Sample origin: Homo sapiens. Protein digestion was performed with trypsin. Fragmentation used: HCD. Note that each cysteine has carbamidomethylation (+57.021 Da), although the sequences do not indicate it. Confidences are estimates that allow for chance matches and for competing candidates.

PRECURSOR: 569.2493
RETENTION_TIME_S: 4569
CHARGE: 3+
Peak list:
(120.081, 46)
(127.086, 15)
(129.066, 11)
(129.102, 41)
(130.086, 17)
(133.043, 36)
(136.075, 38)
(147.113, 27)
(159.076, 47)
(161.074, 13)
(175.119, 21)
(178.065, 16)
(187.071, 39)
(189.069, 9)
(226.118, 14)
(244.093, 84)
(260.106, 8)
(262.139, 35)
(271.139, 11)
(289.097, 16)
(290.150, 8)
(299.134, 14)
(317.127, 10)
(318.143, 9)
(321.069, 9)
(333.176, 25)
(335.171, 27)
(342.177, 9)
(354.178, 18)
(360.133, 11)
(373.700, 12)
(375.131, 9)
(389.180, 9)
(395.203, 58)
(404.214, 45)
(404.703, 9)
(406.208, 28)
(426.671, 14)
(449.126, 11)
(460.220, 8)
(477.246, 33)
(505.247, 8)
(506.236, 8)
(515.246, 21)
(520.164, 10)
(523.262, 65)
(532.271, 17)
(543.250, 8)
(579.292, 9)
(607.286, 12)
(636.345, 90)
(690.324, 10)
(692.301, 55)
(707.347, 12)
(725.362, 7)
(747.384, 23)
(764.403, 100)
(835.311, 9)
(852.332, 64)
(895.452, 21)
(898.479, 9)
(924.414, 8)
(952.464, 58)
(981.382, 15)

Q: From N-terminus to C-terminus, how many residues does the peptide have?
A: Number of residues: 14.

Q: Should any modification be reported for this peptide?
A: Yes. Modification list: carbamylation on the N-terminus.

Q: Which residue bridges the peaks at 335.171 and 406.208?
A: Spacing 71.037 -> alanine (A), residue mass 71.037.

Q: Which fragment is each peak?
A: 147.113 -> y(1) +K, 262.139 -> y(2) +D, 333.176 -> y(3) +A, 404.214 -> y(4) +A, 532.271 -> y(5) +Q, 692.301 -> y(6) +C, 852.332 -> y(7) +C, 426.671 -> y(7) 2+, 981.382 -> y(8) +E, 335.171 -> b(2) +[Carbamyl]-YK, 406.208 -> b(3) +A, 477.246 -> b(4) +A, 725.362 -> b(6) +FT, 129.102 -> y(1)-H2O, 130.086 -> y(1)-NH3, 515.246 -> y(5)-NH3, 835.311 -> y(7)-NH3, 318.143 -> b(2)-NH3, 389.180 -> b(3)-NH3, 460.220 -> b(4)-NH3, 607.286 -> b(5)-NH3, 707.347 -> b(6)-H2O, 354.178 -> b(6)-H2O 2+, 271.139 -> int. QAA, 290.150 -> int. AAF, 360.133 -> int. CQA, 449.126 -> int. CCQ, 520.164 -> int. CCQA, 120.081 -> immonium F, 133.043 -> immonium C(cam), 136.075 -> immonium Y

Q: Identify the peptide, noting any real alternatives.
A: [Carbamyl]-YKAAFTECCQAADK
Reliability: 99%

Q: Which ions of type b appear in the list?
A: b2, b3, b4 and b6.

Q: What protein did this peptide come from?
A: Albumin (ALB, P02768), residues 185 to 198.

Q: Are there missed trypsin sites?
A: Missed sites: 1, after K2.